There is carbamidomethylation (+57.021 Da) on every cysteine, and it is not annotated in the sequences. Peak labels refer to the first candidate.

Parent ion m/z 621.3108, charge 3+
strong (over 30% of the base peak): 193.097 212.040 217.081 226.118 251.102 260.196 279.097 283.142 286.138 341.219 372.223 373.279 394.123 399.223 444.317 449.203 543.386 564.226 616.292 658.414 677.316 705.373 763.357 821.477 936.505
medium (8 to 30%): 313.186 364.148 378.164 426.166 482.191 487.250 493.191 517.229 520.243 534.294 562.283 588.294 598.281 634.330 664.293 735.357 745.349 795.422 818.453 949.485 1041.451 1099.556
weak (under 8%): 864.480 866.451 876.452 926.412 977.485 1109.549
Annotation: 260.20 -> y2 +LK, 373.28 -> y3 +L, 444.32 -> y4 +A, 543.39 -> y5 +V, 658.41 -> y6 +D, 821.48 -> y7 +Y, 936.51 -> y8 +D, 1099.56 -> y9 +Y, 487.25 -> b5, 616.29 -> b6 +E, 763.36 -> b7 +F, 926.41 -> b8 +Y, 1041.45 -> b9 +D, 226.12 -> b2-H2O, 283.14 -> b3-H2O, 598.28 -> b6-H2O, 745.35 -> b7-H2O, 588.29 -> a6, 217.08 -> int SE, 251.10 -> int YD-CO, 279.10 -> int YD, 286.14 -> int DVA, 364.15 -> int SEF, 372.22 -> int KGVS, 378.16 -> int YDV, 394.12 -> int DYD, 399.22 -> int DVAL, 426.17 -> int FYD, 449.20 -> int YDVA, 493.19 -> int DYDV
Candidate sequences: {"DKGVSEFYDYDVALLK": "99%"}
Modifications: none
Molecular formula: C86H128N18O28
Monoisotopic mass: 1860.9145 Da
Precursor error: -2.1 ppm
Cleavages seen: 10 of 15
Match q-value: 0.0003
Measured neutral mass: 1860.911 Da
Stretches of unproven order: D1-S5, L15-K16

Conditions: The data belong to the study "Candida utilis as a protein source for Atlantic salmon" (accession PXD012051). Biological source: Salmo salar. Experimental condition: material: blood plasma. Enzyme: trypsin. The measurements were made on Q Exactive.